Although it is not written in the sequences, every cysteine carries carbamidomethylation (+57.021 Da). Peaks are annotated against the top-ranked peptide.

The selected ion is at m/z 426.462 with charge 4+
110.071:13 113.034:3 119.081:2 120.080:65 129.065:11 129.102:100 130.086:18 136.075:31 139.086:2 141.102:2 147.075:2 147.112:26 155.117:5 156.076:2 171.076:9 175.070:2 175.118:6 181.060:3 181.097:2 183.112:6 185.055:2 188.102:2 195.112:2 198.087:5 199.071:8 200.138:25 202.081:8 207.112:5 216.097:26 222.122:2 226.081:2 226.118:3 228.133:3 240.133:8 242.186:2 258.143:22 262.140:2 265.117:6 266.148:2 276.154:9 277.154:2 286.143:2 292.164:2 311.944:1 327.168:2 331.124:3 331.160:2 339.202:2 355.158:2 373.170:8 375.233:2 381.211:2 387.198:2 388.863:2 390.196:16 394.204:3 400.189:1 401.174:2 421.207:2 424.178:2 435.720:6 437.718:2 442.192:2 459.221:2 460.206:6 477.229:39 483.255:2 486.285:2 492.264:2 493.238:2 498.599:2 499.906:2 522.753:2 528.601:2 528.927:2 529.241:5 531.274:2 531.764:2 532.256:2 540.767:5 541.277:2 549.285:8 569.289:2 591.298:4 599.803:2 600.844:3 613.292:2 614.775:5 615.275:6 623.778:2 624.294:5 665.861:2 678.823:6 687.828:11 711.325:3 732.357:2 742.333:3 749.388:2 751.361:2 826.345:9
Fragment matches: y1 +K 147.112 | y2 +E 276.154 | y3 +N 390.196 | y4 +S 477.229 | y5 +F 624.294 | y6 +S 711.325 | y7 +D 826.345 | y9^3 +YK 373.170 | y10^2 +E 623.778 | y11^2 +K 687.828 | b2 +TN 216.097 | b6 749.388 | y1-18 129.102 | y1-17 130.086 | y2-18 258.143 | y4-18 459.221 | y4-17 460.206 | y10-18^2 614.775 | y11-18^2 678.823 | b2-18 198.087 | b2-17 199.071 | b5-17 569.289 | b6-17 732.357 | a2 188.102 | internal NI-28 200.138 | internal SN 202.081 | internal NI 228.133 | internal IK 242.186 | internal YK 292.164 | internal SNE 331.124 | internal KDS 331.160 | internal KEY 421.207 | imm F 120.080 | imm Y 136.075 | y10-18^2 13C 615.275
Proposed peptide: TNIKEYKDSFSNEK (confidence 0.99)
Modifications: none; Formula: C74H115N19O27; Protein match: Attractin (ATRN, O75882); Protein positions: 1229-1242; Taxon: Homo sapiens; Observed mass: 1701.819 Da; Residues whose order the peaks leave open: T1-N2

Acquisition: The specimen is from Homo sapiens. Conditions of this sample: material: urine; clinical group: healthy; extract: protein fraction (ultrafiltration retentate, digested); fraction: fraction 7-9; method: LC-MS/MS, Q Exactive. The method of fragmentation was HCD.